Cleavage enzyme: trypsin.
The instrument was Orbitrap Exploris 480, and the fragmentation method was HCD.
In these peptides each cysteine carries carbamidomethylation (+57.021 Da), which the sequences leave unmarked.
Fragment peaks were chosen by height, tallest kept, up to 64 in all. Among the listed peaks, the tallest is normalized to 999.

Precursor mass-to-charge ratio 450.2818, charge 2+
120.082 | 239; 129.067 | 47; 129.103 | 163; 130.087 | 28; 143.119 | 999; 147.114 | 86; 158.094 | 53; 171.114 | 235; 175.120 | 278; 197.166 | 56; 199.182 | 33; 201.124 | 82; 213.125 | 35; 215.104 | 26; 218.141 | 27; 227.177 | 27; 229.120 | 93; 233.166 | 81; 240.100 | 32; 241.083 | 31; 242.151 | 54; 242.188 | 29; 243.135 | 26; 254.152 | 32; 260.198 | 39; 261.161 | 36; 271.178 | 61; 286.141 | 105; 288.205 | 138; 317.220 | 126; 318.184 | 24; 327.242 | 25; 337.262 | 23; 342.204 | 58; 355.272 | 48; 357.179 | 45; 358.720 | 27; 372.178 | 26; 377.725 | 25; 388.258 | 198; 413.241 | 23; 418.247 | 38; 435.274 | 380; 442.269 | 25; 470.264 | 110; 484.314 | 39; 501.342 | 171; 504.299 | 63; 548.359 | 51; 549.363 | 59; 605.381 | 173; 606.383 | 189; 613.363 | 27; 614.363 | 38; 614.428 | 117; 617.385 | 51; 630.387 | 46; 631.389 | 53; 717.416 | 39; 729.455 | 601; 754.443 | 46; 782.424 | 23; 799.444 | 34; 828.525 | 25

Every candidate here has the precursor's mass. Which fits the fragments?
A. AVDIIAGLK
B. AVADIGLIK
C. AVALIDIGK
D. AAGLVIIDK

The peptide is AVDIIAGLK (A).

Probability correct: 99%
Marked peaks:
m/z 129.07: int(AG)
m/z 129.10: y1-H2O
m/z 130.09: y1-NH3
m/z 143.12: a2
m/z 147.11: y1
m/z 171.11: b2
m/z 199.18: int(II-CO)
m/z 201.12: int(DI-CO)
m/z 215.10: int(VD)
m/z 227.18: int(II)
m/z 229.12: int(DI)
m/z 242.15: int(IAG)
m/z 242.19: y2-H2O
m/z 260.20: y2
m/z 286.14: b3
m/z 317.22: y3
m/z 342.20: int(DII)
m/z 388.26: y4
m/z 413.24: int(DIIA)
m/z 484.31: y5-NH3
m/z 501.34: y5
m/z 614.43: y6
m/z 729.46: y7
m/z 828.53: y8